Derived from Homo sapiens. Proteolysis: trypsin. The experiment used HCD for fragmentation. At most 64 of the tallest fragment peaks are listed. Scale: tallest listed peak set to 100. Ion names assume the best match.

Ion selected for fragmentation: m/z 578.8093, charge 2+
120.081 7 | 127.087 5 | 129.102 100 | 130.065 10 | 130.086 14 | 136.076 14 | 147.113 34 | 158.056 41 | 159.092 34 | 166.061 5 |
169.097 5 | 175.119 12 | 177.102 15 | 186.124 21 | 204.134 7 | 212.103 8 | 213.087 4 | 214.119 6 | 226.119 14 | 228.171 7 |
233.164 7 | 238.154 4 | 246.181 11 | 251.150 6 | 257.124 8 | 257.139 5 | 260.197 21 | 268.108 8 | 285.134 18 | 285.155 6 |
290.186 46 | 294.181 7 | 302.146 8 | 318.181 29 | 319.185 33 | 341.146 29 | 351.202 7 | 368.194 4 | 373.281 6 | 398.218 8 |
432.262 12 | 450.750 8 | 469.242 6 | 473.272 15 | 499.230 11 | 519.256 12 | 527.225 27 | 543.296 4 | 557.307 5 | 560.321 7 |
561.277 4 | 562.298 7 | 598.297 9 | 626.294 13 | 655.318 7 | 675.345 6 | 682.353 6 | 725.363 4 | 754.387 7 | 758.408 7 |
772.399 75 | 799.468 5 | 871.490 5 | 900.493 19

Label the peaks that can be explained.
147.113 [y_1 +K], 246.181 [y_2 +V], 432.262 [y_3 +W], 560.321 [y_4 +Q], 675.345 [y_5 +D], 772.399 [y_6 +P], 900.493 [y_7 +K], 450.750 [y_7(2+)], 158.056 [b_1 +(carb)-N], 257.124 [b_2 +V], 725.363 [b_6], 129.102 [y_1-H2O], 130.086 [y_1-NH3], 228.171 [y_2-H2O], 543.296 [y_4-NH3], 754.387 [y_6-H2O], 368.194 [b_3-NH3], 341.146 [int. PDQ], 469.242 [int. KPDQ], 527.225 [int. PDQW], 626.294 [int. PDQWV], 159.092 [imm(W)]

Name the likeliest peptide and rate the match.
(carb)-NVKPDQWVK
Confidence: 99%

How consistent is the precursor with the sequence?
From the calculated m/z, 578.8091, an error of +0.3 ppm follows.

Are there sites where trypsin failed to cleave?
None were missed.